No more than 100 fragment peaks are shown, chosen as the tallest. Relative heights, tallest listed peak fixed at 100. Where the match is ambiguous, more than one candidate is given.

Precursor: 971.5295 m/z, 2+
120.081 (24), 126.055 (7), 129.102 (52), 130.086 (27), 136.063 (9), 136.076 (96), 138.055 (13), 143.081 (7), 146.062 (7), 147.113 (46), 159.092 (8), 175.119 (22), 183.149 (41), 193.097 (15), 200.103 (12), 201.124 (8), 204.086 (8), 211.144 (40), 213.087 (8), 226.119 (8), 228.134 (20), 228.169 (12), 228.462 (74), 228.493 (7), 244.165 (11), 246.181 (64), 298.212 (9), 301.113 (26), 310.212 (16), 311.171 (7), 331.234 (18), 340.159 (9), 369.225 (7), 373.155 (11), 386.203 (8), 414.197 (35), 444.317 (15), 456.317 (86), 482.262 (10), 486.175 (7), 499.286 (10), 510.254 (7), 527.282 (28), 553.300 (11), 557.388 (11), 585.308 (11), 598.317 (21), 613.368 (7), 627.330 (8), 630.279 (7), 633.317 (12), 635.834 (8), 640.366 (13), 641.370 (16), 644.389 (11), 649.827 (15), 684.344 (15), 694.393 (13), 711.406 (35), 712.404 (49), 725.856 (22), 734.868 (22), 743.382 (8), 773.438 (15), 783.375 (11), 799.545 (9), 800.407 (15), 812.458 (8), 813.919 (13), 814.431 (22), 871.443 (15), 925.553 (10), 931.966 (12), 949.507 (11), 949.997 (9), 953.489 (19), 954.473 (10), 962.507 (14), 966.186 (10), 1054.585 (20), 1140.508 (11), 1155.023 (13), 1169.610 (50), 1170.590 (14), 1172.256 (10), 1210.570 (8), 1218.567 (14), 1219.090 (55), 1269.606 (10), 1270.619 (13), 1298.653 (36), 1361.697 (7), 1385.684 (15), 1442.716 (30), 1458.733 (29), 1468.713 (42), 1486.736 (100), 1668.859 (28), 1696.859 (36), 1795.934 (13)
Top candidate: LSQVLRDLEDESTPIVK (0.99)
Molecular formula: C84H144N22O30; Calculated monoisotopic mass: 1941.0419 Da; Precursor error: +1.3 ppm; Bond coverage: 10 of 16; From protein: Endoplasmic reticulum transmembrane helix translocase (ATP13A1, Q9HD20); Protein positions: 934-950; Taxon: Homo sapiens; Neutral mass: 1941.044 Da; Residues whose order the peaks leave open: L1-S2, Q3-D7, P14-I15
Assigned peaks: y1-H2O+ = 129.102 | y1-NH3+ = 130.086 | y1+ = 147.113 | b2+ = 201.124 | y2-H2O+ = 228.169 | y2+ = 246.181 | int(PIV) = 310.212 | b3-H2O+ = 311.171 | y4+ = 456.317 | b10++ = 585.308 | y6+ = 644.389 | b11++ = 649.827 | b12-H2O++ = 684.344 | b13-H2O++ = 734.868 | y7+ = 773.438 | b7+ = 812.458 | y8-NH3+ = 871.443 | b8+ = 925.553 | prec-H2O++ = 962.507 | b9+ = 1054.585 | b10+ = 1169.610 | b11+ = 1298.653 | b12+ = 1385.684 | a13+ = 1458.733 | b13-H2O+ = 1468.713 | b13+ = 1486.736 | b15+ = 1696.859 | b16+ = 1795.934

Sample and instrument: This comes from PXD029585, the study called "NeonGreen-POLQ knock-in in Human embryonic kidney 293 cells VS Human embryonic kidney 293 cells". Sample species: Homo sapiens. Protein digestion was performed with trypsin. The mass spectrometer used was Orbitrap Exploris 480, with HCD as the fragmentation method.